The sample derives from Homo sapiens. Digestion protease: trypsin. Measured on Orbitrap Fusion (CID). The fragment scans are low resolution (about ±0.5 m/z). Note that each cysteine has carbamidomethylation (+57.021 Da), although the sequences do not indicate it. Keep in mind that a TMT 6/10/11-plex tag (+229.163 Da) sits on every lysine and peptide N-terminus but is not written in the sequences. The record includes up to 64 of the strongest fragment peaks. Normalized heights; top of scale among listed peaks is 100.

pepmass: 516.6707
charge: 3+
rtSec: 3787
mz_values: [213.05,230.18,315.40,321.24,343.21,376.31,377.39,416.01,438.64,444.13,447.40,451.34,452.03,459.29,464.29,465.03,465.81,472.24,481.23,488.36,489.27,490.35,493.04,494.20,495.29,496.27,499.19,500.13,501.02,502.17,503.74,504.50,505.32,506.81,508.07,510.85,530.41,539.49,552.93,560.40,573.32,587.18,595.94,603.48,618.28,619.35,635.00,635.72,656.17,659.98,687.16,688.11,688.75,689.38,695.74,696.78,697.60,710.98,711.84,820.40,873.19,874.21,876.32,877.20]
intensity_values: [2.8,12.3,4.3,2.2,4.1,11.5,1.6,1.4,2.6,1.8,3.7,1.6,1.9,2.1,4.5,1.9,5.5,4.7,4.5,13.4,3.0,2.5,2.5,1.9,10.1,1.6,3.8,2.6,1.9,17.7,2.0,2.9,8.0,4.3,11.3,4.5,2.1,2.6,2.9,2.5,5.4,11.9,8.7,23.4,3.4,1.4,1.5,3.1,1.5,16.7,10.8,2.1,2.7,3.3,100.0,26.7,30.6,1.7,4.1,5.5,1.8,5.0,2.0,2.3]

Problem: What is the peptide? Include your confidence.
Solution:
  ITEKLEK 99%

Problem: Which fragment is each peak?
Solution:
y1	376.31
y2	505.32
y3	618.28
y5(2+)	552.93
y6(2+)	603.48
b1	343.21
b3	573.32
b4(2+)	465.81
b6(2+)	587.18
y4(2+) or y2-NH3	488.36
y1 isotope	377.39
y3 isotope	619.35